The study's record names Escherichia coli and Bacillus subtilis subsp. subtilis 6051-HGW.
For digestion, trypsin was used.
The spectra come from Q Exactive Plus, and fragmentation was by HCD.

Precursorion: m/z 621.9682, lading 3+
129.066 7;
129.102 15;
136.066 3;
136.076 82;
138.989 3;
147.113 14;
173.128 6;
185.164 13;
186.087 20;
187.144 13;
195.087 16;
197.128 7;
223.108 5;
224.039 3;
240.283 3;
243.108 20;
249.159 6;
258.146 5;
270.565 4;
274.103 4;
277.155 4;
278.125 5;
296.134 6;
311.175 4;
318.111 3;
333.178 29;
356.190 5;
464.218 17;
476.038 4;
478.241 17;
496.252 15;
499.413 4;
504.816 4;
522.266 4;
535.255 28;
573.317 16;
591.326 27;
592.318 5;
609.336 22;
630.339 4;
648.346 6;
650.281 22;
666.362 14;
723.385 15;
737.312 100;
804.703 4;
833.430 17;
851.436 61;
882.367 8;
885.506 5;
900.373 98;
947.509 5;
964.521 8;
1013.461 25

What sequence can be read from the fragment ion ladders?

The neutral mass calculated from the precursor m/z 621.9682 and charge 3+ is 1862.883 Da.

y series | from C-terminus | start H2O + H+ (19.018):
y1 147.113: +128.095 = K
y 333.178: +186.065 = a gap that fits W, or A + D, or E + G (order open)
y 464.218: +131.040 = M
y 535.255: +71.037 = A
y 650.281: +115.026 = D
y 737.312: +87.031 = S
y 900.373: +163.061 = Y
y 1013.461: +113.088 = L/I
The whole peptide (MH+) lies 850.43 above the last y ion, matching a stretch that the mass alone does not identify

b ladder (N-terminus first), start = proton (1.007):
b2 195.087: +194.080 = a gap that fits G + H (order open)
b3 296.134: +101.047 = T
b5 496.252: +200.118 = a gap that fits L/I + S, or T + V (order open)
b6 609.336: +113.084 = L/I
b7 666.362: +57.026 = G
b8 723.385: +57.023 = G
b9 851.436: +128.051 = Q
b10 964.521: +113.085 = L/I

Sequence with mass gaps: <gap 194.080>T<gap 200.118>LGGQLYSDAM<gap 186.065>K. Each L may be isoleucine.

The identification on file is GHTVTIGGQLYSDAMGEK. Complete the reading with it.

GH weighs 194.080, for the gap of 194.080.
VT weighs 200.116, for the gap of 200.118.
GE weighs 186.064, for the gap of 186.065.
Total: 1862.883 Da calculated, 1862.883 Da from the precursor.

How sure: 99%
Explained peaks: 147.113 y_1 | 333.178 y_3 | 464.218 y_4 | 535.255 y_5 | 650.281 y_6 | 737.312 y_7 | 900.373 y_8 | 1013.461 y_9 | 195.087 b_2 | 296.134 b_3 | 496.252 b_5 | 609.336 b_6 | 666.362 b_7 | 723.385 b_8 | 851.436 b_9 | 964.521 b_10 | 129.102 y_1-H2O | 258.146 y_2-H2O | 882.367 y_8-H2O | 278.125 b_3-H2O | 478.241 b_5-H2O | 591.326 b_6-H2O | 648.346 b_7-H2O | 833.430 b_9-H2O | 186.087 internal GQ | 243.108 internal GGQ | 249.159 internal LY-CO | 274.103 internal SDA | 277.155 internal LY | 318.111 internal DAM | 356.190 internal IGGQ | 136.076 Imm-Y